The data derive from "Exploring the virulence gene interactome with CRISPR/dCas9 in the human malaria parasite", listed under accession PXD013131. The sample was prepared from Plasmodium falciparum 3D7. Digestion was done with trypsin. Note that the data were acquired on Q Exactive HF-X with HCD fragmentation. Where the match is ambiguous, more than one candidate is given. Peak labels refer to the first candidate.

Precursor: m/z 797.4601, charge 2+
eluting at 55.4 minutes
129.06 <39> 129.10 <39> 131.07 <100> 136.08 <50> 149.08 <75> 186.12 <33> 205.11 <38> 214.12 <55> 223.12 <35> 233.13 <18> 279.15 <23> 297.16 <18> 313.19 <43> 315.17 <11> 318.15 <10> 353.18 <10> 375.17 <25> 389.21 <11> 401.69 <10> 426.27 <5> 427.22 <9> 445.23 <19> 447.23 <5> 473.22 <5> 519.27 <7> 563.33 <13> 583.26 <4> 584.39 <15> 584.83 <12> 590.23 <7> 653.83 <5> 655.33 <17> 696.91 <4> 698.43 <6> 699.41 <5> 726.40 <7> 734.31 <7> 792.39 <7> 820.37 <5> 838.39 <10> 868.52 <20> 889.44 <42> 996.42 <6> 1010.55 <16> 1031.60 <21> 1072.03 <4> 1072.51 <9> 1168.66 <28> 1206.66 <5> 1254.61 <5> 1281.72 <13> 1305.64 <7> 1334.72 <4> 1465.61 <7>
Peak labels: 584.39 = y5, 698.43 = y6, 868.52 = y8, 1031.60 = y9, 1168.66 = y10, 584.83 = y10++, 1281.72 = y11, 214.12 = b2, 313.19 = b3, 426.27 = b4, 563.33 = b5, 726.40 = b6, 1010.55 = b9, 1206.66 = b11, 1334.72 = b12, 129.10 = y1-H2O, 186.12 = a2, 136.08 = Y immonium
Call: NVVIHYGINPVQLK
Confidence: near certain
PTMs: none
Chemical formula: C74H120N20O19
Calculated mass: 1592.9039 Da
Precursor error: +1.1 ppm
Intensity explained: 38%
Bond coverage: 9 of 13
Protein match: Uncharacterized protein (PF3D7_0813400, C0H4U5)